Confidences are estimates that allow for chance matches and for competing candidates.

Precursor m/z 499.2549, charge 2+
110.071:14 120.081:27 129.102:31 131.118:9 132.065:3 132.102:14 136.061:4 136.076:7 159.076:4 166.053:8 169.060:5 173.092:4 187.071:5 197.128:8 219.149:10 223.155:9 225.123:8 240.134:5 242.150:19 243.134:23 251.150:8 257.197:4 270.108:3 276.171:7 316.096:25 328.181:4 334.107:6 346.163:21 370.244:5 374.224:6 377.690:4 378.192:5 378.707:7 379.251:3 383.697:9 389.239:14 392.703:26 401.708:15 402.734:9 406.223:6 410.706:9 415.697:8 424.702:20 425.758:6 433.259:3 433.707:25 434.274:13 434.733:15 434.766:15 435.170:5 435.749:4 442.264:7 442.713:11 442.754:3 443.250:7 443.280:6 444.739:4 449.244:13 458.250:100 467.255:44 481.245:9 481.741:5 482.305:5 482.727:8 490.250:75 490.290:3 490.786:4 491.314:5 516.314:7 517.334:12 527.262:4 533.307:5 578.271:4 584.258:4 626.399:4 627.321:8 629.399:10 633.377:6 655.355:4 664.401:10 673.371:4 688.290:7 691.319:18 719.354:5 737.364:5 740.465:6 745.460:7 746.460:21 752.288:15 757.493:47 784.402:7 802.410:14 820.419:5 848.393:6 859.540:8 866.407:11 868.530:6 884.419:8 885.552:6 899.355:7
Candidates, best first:
1. EGM[+15.9949]FKKEL | 99%
PTMs: oxidation on M3
Molecular formula: C44H72N10O14S
Precursor mass error: +0.2 ppm
Backbone bonds with an ion: 7 of 7
Precursor neutral mass: 996.495 Da
Residues the ladder does not order: none
Identified fragments: 490.25 -> precursor-18^2+; 467.26 -> precursor-64^2+; 120.08 -> imm. F; 433.71 -> b7^2+; 316.10 -> b3-18; 243.13 -> y2-18; 424.70 -> b7-18^2+; 434.73 -> y7^2+; 389.24 -> y3; 132.10 -> y1; 802.41 -> b7-64; 517.33 -> y4; 866.41 -> b7; 664.40 -> y5; 402.73 -> y7-64^2+; 406.22 -> y6^2+; 848.39 -> b7-18; 334.11 -> b3; 374.22 -> y6-64^2+; 737.36 -> b6; 533.31 -> internal FKKE; 187.07 -> b2; 719.35 -> b6-18; 169.06 -> b2-18; 159.08 -> a2; 673.37 -> b6-64; 270.11 -> b3-64

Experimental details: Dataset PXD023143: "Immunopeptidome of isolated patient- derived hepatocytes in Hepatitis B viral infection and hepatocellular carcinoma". The sample is from Homo sapiens. Sample details: extract: HLA-I bound peptides (immunoprecipitation). The experiment did not involve protease digestion of the sample. Tandem mass spectra were obtained on Orbitrap Fusion Lumos by means of HCD fragmentation.